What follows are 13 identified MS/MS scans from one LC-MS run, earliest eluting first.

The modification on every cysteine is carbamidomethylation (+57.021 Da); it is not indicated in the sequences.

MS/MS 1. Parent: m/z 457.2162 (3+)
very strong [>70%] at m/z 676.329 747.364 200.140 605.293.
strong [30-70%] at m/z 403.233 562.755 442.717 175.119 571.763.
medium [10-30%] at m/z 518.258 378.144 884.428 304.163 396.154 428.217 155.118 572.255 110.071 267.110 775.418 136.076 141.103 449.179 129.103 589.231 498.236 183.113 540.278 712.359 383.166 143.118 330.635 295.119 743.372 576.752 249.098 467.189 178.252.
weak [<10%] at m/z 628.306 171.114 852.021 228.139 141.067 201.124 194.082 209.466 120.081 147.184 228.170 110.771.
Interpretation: NIEEHAASDVER (99%)
What each peak is: y6 (676.329) | y7 (747.364) | a2 (200.140) | y5 (605.293) | y3 (403.233) | y10-H2O^2 (562.755) | y8^2 (442.717) | y1 (175.119) | y10^2 (571.763) | y4 (518.258) | EEH-H2O internal (378.144) | y8 (884.428) | y2 (304.163) | EEH internal (396.154) | imm H (110.071) | EH internal (267.110) | y9-H2O^2 (498.236) | EH-H2O internal (249.098) | EEHA internal (467.189) | y11^2 (628.306) | b2 (228.139)

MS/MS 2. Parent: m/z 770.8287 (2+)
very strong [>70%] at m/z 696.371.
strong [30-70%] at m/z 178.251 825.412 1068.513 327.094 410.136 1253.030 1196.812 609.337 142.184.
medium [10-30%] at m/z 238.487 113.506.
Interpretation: NNDENEESSAYLR (90%)
What each peak is: y6 (696.371) | y7 (825.412) | y9 (1068.513) | b3-NH3 (327.094) | y5 (609.337)

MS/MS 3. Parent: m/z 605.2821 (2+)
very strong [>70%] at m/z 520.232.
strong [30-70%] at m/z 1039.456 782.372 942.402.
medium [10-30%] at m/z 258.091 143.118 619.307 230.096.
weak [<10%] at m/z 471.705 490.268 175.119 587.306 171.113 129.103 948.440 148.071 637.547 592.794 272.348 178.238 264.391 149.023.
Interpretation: AVPCYEESVR (99%)
What each peak is: y8^2 (520.232) | y8 (1039.456) | y6 (782.372) | y7 (942.402) | PC internal (258.091) | a2 (143.118) | y5 (619.307) | PC-CO internal (230.096) | y7^2 (471.705) | y4 (490.268) | y1 (175.119) | b2 (171.113)

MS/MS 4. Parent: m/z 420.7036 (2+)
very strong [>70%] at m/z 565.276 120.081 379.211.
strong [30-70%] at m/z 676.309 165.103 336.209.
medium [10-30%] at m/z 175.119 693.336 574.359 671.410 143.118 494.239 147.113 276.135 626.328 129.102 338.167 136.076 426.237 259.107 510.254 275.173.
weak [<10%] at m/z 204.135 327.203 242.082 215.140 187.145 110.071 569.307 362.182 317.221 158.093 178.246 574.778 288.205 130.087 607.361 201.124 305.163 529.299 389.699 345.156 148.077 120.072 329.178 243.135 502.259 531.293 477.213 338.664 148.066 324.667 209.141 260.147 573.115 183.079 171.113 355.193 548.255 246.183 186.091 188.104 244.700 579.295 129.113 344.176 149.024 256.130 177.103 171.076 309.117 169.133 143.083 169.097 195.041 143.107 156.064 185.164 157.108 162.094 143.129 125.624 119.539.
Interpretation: FQADGFR (95%)
What each peak is: y5 (565.276) | imm F (120.081) | y3 (379.211) | y6-NH3 (676.309) | y1 (175.119) | y6 (693.336) | y4 (494.239) | b2 (276.135) | y6-H2O^2 (338.167) | b2-NH3 (259.107) | y3-NH3 (362.182) | y1-NH3 (158.093) | y2-NH3 (305.163) | y4-NH3 (477.213) | y5-NH3 (548.255) | imm R (129.113) | y1-H2O (157.108)

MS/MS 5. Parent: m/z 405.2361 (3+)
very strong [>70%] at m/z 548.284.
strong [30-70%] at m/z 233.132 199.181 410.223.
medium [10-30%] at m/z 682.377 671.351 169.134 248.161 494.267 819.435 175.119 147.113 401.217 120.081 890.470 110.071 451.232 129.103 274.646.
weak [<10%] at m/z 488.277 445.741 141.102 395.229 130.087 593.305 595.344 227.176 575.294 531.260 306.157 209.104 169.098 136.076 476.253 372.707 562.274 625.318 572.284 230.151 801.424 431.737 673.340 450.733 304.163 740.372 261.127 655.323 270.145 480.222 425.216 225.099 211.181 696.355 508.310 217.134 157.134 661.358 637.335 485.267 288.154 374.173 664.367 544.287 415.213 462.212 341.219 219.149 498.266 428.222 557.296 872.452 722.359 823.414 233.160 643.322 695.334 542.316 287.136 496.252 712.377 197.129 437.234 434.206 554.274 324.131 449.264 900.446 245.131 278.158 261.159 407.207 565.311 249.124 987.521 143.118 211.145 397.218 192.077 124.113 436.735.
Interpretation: ILPAHSSLFTK (99%)
What each peak is: a2 (199.181) | y7^2 (410.223) | y6 (682.377) | y2 (248.161) | y9^2 (494.267) | y7 (819.435) | y1 (147.113) | y7-H2O^2 (401.217) | imm F (120.081) | y8 (890.470) | imm H (110.071) | y1-H2O (129.103) | y8^2 (445.741) | y3 (395.229) | y1-NH3 (130.087) | PAHSSL internal (593.305) | y5 (595.344) | b2 (227.176) | PAH internal (306.157) | y2-H2O (230.151) | y7-H2O (801.424) | SSL-H2O internal (270.145) | PAHSS internal (480.222) | HSSL internal (425.216) | y4 (508.310) | y9-H2O^2 (485.267) | SSL internal (288.154) | y6-H2O (664.367) | y9 (987.521) | y8-H2O^2 (436.735)

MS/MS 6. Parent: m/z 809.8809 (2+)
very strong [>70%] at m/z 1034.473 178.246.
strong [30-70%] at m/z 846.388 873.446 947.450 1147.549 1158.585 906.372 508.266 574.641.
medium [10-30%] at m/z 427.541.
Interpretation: VEQDLSTGIDAEGER (90%)
What each peak is: y10 (1034.473) | y8 (846.388) | y9 (947.450) | y11 (1147.549)

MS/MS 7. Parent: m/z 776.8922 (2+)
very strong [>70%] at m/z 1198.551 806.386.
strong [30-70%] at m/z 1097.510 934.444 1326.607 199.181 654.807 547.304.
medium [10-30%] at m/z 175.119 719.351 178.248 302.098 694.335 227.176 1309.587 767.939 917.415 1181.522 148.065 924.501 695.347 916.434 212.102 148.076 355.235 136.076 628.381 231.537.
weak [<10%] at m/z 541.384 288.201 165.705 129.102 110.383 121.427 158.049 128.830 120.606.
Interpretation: LIQTYQSGDVICR (99%)
What each peak is: y10 (1198.551) | y7 (806.386) | y9 (1097.510) | y8 (934.444) | y11 (1326.607) | a2 (199.181) | y11-H2O^2 (654.807) | y4 (547.304) | y1 (175.119) | y6 (719.351) | b2 (227.176) | y11-NH3 (1309.587) | y8-NH3 (917.415) | y10-NH3 (1181.522) | y8-H2O (916.434) | b3 (355.235) | imm Y (136.076)

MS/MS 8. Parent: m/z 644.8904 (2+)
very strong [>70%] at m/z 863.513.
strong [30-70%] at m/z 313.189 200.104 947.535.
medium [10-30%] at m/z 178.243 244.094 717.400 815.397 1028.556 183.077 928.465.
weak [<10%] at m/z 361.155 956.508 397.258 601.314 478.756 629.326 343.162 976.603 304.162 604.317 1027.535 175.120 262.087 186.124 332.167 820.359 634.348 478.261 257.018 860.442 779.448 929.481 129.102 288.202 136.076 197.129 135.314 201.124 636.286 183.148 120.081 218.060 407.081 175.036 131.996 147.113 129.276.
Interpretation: AQLIPQLQHLK (99%)
What each peak is: y7 (863.513) | b3 (313.189) | b2 (200.104) | b2-NH3 (183.077) | y3 (397.258) | y8 (976.603) | y1-H2O (129.102) | y1 (147.113)

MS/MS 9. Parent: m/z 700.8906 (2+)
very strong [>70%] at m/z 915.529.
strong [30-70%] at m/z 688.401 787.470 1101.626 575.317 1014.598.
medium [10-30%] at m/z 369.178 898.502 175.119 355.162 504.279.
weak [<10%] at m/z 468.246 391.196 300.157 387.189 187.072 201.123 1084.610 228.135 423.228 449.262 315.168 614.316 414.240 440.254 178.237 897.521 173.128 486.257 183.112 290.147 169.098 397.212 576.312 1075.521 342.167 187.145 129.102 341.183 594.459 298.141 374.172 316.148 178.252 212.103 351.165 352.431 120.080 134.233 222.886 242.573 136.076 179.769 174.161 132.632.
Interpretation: ADLSVQVIALTDR (99%)
What each peak is: y8 (915.529) | y6 (688.401) | y7 (787.470) | y10 (1101.626) | y5 (575.317) | y9 (1014.598) | b4-H2O (369.178) | y8-NH3 (898.502) | y1 (175.119) | y4 (504.279) | b5-H2O (468.246) | y3 (391.196) | b3 (300.157) | b4 (387.189) | b2 (187.072) | LS internal (201.123) | y10-NH3 (1084.610) | VQ internal (228.135) | y8-H2O^2 (449.262) | SVQ internal (315.168) | b6 (614.316) | LS-CO internal (173.128) | b5 (486.257) | LS-H2O internal (183.112) | y2 (290.147) | y3-NH3 (374.172)

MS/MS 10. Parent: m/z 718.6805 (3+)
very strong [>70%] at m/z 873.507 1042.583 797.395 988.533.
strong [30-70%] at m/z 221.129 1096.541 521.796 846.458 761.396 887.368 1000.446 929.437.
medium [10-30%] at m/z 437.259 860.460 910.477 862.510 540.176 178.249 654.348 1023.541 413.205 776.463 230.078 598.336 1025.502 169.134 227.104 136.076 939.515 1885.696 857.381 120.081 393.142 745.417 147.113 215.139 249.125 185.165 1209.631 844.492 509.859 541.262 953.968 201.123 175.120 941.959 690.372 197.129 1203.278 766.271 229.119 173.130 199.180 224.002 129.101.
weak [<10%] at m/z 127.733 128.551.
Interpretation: DNYM(+15.99)PEISTVDPSQLTSIK (90%)
What each peak is: y8 (873.507) | y9 (988.533) | y8^2 (437.259) | b4 (540.176) | TVDP internal (413.205) | y7 (776.463) | b2 (230.078) | imm Y (136.076) | b3 (393.142) | y1 (147.113) | y17-H2O^2 (953.968) | b6 (766.271) | y1-H2O (129.101)

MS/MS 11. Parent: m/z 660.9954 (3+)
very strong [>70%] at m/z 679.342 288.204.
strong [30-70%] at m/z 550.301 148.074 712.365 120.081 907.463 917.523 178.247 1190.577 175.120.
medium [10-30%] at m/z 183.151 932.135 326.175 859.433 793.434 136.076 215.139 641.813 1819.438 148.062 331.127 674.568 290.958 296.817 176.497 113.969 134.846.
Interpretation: APIDPFAFTNDLEFDLR (90%)
What each peak is: y5 (679.342) | y2 (288.204) | y4 (550.301) | b7 (712.365) | imm F (120.081) | y7 (907.463) | y1 (175.120) | PID internal (326.175) | b8 (859.433) | TND internal (331.127)

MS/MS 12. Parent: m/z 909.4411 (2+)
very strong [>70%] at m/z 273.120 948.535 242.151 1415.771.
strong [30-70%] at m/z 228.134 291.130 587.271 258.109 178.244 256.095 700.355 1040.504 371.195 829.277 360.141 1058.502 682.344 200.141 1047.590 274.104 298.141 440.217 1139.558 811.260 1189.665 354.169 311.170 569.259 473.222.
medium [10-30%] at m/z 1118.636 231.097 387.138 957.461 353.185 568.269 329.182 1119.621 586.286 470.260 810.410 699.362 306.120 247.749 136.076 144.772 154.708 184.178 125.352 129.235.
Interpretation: NLTEEIEQTVQEIQGS (90%)
What each peak is: y3-H2O (273.120) | b2 (228.134) | y3 (291.130) | b5 (587.271) | b6 (700.355) | b9-H2O (1040.504) | IEQ internal (371.195) | TEE internal (360.141) | b9 (1058.502) | b6-H2O (682.344) | a2 (200.141) | y3-NH3 (274.104) | b4-H2O (440.217) | b10-H2O (1139.558) | b3-H2O (311.170) | b5-H2O (569.259) | LTEE internal (473.222) | b8 (957.461) | IEQ-H2O internal (353.185) | b3 (329.182) | VQEI internal (470.260)

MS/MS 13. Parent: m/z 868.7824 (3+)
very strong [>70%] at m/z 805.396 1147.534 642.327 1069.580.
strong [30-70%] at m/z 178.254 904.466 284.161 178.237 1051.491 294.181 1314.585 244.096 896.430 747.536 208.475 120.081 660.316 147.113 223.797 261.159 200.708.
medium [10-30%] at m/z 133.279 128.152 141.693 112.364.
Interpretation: TTVLLQNIADFAAVNEVYGQYFK (90%)
What each peak is: y6 (805.396) | y9 (1147.534) | y5 (642.327) | b10 (1069.580) | y7 (904.466) | b3-H2O (284.161) | y2 (294.181) | imm F (120.081) | y1 (147.113)

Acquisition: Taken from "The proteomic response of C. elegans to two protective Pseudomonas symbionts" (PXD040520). Taxon: Caenorhabditis elegans. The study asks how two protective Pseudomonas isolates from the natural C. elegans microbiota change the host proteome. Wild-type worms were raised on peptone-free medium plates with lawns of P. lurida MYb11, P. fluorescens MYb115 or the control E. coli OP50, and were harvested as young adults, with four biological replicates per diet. Conditions of this sample: material: whole body; genotype: wild type; treatment: Escherichia coli OP50 (control); time: 12 h post L4 (young adult); medium: peptone-free medium plates. The protease used was trypsin. Spectra were recorded on Orbitrap Fusion Lumos using HCD fragmentation.